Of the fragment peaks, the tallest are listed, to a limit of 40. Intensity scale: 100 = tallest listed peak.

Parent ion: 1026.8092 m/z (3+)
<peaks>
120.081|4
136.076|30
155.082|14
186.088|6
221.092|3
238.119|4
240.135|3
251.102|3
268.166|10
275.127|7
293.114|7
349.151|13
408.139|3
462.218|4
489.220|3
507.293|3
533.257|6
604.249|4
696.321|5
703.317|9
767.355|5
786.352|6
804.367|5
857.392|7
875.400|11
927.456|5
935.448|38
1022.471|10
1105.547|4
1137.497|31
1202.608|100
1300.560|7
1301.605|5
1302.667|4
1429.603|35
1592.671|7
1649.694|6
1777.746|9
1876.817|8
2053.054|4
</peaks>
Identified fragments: 462.22 is y4; 533.26 is y5; 696.32 is y6; 767.36 is y7; 935.45 is y9; 1105.55 is y11; 1202.61 is y12; 275.13 is b2; 489.22 is b4; 604.25 is b5; 703.32 is b6; 804.37 is b7; 875.40 is b8; 1022.47 is b9; 1137.50 is b10; 1300.56 is b11; 1429.60 is b12; 1592.67 is b13; 1649.69 is b14; 1777.75 is b15; 1876.82 is b16; 786.35 is b7-H2O; 857.39 is b8-H2O; 155.08 is int(PG); 186.09 is int(GQ); 221.09 is int(YG); 240.14 is int(PAA); 268.17 is int(PGL); 293.11 is int(YE); 349.15 is int(YGQ); 408.14 is int(DYE); 507.29 is int(PGLPAA); 120.08 is immonium F; 136.08 is immonium Y
Peptide matches:
#1 HHDVDVTAFDYEYGQVPGLPAAYAADEK (99%)
Chemical formula: C139H196N34O46
Precursor error: +0.5 ppm
Backbone bonds with an ion: 20 of 27

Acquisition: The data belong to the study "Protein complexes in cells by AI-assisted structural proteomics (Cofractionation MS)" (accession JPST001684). Species: Bacillus subtilis subsp. subtilis str. 168. Conditions of this sample: strain: 168. Enzyme used for proteolysis: trypsin. The instrument in this experiment was Q Exactive.